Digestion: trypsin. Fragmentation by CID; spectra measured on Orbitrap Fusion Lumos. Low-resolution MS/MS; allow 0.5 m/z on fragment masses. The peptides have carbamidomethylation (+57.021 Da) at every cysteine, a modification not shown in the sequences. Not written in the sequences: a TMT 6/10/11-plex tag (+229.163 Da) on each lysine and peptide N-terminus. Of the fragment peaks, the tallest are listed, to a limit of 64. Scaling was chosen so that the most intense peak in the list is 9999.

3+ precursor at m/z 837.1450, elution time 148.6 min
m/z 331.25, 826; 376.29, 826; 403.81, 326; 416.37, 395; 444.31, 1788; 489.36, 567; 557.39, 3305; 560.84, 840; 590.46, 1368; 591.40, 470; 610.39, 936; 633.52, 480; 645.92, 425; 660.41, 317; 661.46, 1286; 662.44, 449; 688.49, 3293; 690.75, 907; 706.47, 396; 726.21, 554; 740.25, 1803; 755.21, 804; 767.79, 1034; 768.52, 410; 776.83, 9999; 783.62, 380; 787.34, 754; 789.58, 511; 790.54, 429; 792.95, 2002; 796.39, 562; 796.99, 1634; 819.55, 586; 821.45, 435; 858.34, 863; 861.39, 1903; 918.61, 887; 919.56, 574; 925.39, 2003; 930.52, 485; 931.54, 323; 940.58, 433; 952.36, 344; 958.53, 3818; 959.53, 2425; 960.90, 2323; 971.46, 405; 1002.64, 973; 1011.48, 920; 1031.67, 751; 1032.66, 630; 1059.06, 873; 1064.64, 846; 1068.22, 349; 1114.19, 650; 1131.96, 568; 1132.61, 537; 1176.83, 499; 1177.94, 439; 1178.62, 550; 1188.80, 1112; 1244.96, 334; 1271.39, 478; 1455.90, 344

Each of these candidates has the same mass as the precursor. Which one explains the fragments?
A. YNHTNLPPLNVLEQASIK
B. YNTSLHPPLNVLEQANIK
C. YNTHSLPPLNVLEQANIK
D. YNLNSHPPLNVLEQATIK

Option D, YNLNSHPPLNVLEQATIK. Looking at matched b and y ions, we get 5 for A, 7 for B, 8 for C and 21 for D.

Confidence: 0.99
Fragment assignments: 331.25 (y4^2), 376.29 (y1), 590.46 (y3), 591.40 (y3 13C), 633.52 (b9^2), 661.46 (y4), 662.44 (y4 13C), 690.75 (b10^2), 740.25 (b11^2), 776.83 (y12^2), 789.58 (y5), 796.39 (b12^2), 821.45 (b5), 861.39 (b13^2), 918.61 (y6), 919.56 (y6 13C), 925.39 (b14^2), 930.52 (a6), 940.58 (b6-H2O), 958.53 (b6), 959.53 (b6 13C), 960.90 (b15^2), 1011.48 (b16^2), 1031.67 (y7), 1244.96 (y9)